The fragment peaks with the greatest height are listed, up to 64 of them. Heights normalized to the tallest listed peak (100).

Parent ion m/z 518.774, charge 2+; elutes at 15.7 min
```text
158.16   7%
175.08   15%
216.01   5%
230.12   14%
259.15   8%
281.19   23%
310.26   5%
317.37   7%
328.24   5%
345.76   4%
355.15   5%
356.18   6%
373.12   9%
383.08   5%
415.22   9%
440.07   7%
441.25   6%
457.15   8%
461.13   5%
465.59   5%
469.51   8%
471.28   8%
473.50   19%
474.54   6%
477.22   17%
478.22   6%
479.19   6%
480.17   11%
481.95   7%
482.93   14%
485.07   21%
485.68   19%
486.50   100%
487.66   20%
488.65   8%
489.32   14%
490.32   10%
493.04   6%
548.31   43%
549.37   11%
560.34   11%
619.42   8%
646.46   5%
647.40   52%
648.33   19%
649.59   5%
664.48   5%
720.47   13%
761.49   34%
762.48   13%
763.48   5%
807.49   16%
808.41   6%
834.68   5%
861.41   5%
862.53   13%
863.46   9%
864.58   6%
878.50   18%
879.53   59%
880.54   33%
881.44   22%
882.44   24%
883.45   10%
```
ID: [+229.1629]-SC[+57.0215]AVNTR - high, 99%
Bonds covered: 6 of 6; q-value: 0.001; Source protein: SSD domain-containing protein (PECAL_3P10900, A0A8J2SN96)
Peaks accounted for:
| m/z | ion |
|---|---|
| 158.16 | y1-NH3 |
| 175.08 | y1 |
| 259.15 | y2-NH3 |
| 317.37 | b1 |
| 471.28 | y4-H2O |
| 477.22 | b2 |
| 478.22 | b2 13C |
| 489.32 | y4 |
| 548.31 | b3 |
| 549.37 | b3 13C |
| 560.34 | y5 |
| 647.40 | b4 |
| 648.33 | b4 13C |
| 720.47 | y6 |
| 761.49 | b5 |
| 762.48 | b5 13C |
| 862.53 | b6 |
| 863.46 | b6 13C |

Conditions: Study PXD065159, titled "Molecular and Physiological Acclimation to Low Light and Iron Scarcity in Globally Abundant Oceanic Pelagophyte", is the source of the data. Species: Pelagomonas calceolata. Sample conditions: strain: CCMP1756; material: cells; medium: Aquil synthetic seawater; mixed conditions: iron replete, deplete and resupply at high and low light, day and night, plus pooled reference; fraction: 3. For digestion, trypsin was used. Acquisition: CID on LTQ Orbitrap Velos. Fragments were measured at unit resolution, so match them within 0.5 m/z.